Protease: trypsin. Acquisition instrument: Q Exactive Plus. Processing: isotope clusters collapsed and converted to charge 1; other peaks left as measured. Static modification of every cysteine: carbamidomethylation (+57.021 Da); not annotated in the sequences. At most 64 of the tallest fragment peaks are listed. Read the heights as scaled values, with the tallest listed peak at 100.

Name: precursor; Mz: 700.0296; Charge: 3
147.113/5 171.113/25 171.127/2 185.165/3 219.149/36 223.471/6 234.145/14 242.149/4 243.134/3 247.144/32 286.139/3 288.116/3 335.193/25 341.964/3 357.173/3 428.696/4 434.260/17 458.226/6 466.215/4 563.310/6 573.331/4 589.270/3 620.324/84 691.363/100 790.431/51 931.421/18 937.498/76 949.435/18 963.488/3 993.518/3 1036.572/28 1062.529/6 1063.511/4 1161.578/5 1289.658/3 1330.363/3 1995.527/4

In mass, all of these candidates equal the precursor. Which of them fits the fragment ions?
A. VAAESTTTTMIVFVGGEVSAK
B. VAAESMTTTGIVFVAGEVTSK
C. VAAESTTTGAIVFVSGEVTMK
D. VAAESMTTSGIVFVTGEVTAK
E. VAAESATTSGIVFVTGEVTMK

Answer: B (VAAESMTTTGIVFVAGEVTSK). Counting the matched b and y ions gives 4 for A, 17 for B, 4 for C, 5 for D and 4 for E.

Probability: 99%
Ion assignments:
ion	m/z
y1+	147.113
b2+	171.113
internal-VF-CO	219.149
y2+	234.145
b3+	242.149
internal-VF	247.144
internal-GEV	286.139
y3+	335.193
y4+	434.260
b5+	458.226
y5+	563.310
b6+	589.270
y6+	620.324
y7+	691.363
y8+	790.431
b10-H2O+	931.421
y9+	937.498
b10+	949.435
y10+	1036.572
b11+	1062.529
b12+	1161.578